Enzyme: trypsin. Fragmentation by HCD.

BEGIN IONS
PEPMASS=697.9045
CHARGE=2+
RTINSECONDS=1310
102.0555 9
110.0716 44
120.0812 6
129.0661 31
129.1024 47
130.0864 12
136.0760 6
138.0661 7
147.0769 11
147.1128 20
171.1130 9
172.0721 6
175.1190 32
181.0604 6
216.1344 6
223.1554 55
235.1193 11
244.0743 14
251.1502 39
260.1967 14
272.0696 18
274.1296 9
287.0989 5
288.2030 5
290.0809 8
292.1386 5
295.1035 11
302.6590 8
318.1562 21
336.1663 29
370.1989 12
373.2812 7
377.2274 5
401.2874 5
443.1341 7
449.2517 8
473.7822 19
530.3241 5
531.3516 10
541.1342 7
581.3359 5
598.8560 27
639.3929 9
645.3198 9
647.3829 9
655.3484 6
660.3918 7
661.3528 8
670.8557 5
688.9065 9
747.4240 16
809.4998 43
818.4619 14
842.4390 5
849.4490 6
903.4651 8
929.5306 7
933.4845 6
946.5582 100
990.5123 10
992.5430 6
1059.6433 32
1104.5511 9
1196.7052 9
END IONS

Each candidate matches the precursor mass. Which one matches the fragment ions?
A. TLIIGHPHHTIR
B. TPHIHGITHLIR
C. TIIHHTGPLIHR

B, namely TPHIHGITHLIR. b and y ions matched: 4 for A, 14 for B and 2 for C.

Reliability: 99%
Marked peaks: 175.1190 is y1, 288.2030 is y2, 401.2874 is y3, 639.3929 is y5, 809.4998 is y7, 946.5582 is y8, 473.7822 is y8++, 1059.6433 is y9, 530.3241 is y9++, 1196.7052 is y10, 598.8560 is y10++, 647.3829 is y11++, 336.1663 is b3, 449.2517 is b4, 929.5306 is y8-NH3, 318.1562 is b3-H2O, 171.1130 is a2, 688.9065 is p-H2O++, 223.1554 is internal HI-CO, 235.1193 is internal PH, 251.1502 is internal HI, 110.0716 is immonium H
Probable co-eluting peptide: EC[Carbamidomethyl]NGDASESALLK [z=2] - 147.1128 is y1, 260.1967 is y2, 290.0809 is b2, 373.2812 is y3, 531.3516 is y5, 660.3918 is y6, 747.4240 is y7, 818.4619 is y8, 933.4845 is y9, 990.5123 is y10, 1104.5511 is y11